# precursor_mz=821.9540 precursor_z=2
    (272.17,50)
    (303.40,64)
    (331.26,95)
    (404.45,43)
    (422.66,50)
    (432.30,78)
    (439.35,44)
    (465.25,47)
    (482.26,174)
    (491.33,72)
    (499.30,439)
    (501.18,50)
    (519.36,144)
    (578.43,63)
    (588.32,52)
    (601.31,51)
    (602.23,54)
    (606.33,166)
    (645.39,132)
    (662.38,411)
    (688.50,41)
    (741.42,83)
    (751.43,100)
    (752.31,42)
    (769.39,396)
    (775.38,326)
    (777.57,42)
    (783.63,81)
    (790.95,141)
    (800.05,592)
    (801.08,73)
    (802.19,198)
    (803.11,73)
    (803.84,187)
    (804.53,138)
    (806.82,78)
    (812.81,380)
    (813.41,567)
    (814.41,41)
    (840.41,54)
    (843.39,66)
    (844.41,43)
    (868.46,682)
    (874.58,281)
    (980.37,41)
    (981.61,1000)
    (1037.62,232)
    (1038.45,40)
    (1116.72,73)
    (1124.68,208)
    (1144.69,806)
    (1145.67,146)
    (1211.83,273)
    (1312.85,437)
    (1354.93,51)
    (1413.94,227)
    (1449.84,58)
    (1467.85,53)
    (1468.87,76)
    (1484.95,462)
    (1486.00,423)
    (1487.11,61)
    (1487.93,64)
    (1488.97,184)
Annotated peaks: 499.30 = y4, 662.38 = y5, 775.38 = y6, 874.58 = y7, 1037.62 = y8, 1124.68 = y9, 1211.83 = y10, 1312.85 = y11, 331.26 = b1, 432.30 = b2, 519.36 = b3, 769.39 = b5, 868.46 = b6, 981.61 = b7, 1144.69 = b8, 1354.93 = b10, 1468.87 = b11, 272.17 = y2-NH3, 482.26 = y4-NH3, 645.39 = y5-NH3, 588.32 = b4-H2O, 751.43 = b5-H2O, 303.40 = a1, 404.45 = a2, 491.33 = a3, 578.43 = a4, 741.42 = a5, 1116.72 = a8, 606.33 = b4 or y10++, 813.41 = p-H2O++, 752.31 = b5-H2O isotope, 1038.45 = y8 isotope, 1145.67 = b8 isotope
Best hit: [TMT6plex]-TTSSYVIYPINR - 0.99
Modifications: a TMT 6/10/11-plex tag on the N-terminus; Calculated monoisotopic mass: 1641.8929 Da; Precursor mass error: +0.3 ppm; Bonds covered: 10 of 11; Protein match: Hapless 2 (PAPYR_8205, A0ABQ8UEL8); Measured neutral mass: 1641.893 Da; Order not fixed by the main ion series: P9-I10

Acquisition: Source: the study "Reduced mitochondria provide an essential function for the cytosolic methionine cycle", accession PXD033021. Sample from Paratrimastix pyriformis. Conditions of this sample: material: cells; tmt channels: differential centrifugation subcellular fractions (LOPIT). Protease for the digest: trypsin. Instrument and fragmentation method: Orbitrap Fusion, CID. Fragment masses are of low resolution, good to about 0.5 m/z.